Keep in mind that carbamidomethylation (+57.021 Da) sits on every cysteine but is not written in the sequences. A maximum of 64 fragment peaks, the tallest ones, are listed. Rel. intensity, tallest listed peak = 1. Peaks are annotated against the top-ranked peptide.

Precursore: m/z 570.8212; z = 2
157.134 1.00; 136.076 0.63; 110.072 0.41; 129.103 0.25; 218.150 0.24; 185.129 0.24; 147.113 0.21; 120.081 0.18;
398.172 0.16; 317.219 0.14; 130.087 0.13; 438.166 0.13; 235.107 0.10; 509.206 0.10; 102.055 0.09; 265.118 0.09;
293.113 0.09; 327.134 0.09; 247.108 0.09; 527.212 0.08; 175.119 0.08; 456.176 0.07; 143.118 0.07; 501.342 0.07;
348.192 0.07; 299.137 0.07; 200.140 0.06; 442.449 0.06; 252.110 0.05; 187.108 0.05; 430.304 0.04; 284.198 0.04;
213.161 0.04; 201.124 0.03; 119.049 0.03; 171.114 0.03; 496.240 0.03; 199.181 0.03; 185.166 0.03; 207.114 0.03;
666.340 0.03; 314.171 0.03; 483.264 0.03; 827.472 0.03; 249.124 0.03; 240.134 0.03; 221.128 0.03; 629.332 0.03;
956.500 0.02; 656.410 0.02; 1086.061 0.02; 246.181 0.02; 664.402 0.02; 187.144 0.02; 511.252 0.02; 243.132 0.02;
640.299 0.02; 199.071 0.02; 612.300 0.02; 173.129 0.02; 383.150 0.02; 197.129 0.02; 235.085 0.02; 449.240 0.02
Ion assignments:
- Imm-E, 102.055
- y1-H2O, 129.103
- y1-NH3, 130.087
- Imm-Y, 136.076
- internal VA-CO, 143.118
- y1, 147.113
- a2, 157.134
- internal VA, 171.114
- b2, 185.129
- internal LV-CO, 185.166
- y2-H2O, 200.140
- y2-NH3, 201.124
- internal YA-CO, 207.114
- internal LV, 213.161
- y2, 218.150
- internal YA, 235.107
- internal IE, 243.132
- internal EY-CO, 265.118
- internal ALV, 284.198
- internal EY, 293.113
- internal YY-CO, 299.137
- b3, 314.171
- y3, 317.219
- internal YY, 327.134
- internal YAL, 348.192
- internal YYA, 398.172
- y4, 430.304
- internal EYY-H2O, 438.166
- internal EYY, 456.176
- y5, 501.342
- internal YYAL, 511.252
- internal EYYA, 527.212
- a5, 612.300
- b5, 640.299
- y6, 664.402
- y7, 827.472
- y8, 956.500
Sequence: AIEYYALVAK - firm, 99%
Modifications: none | Calculated mass: 1139.6227 Da | Mass error: +4.5 ppm | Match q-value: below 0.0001 | Neutral mass: 1139.628 Da | Stretches of unproven order: A1-I2

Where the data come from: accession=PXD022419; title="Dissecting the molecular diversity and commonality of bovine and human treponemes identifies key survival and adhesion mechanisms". Recorded for this sample: material: cell pellet. The proteins had been digested by trypsin. Mass spectrometer used: Q Exactive.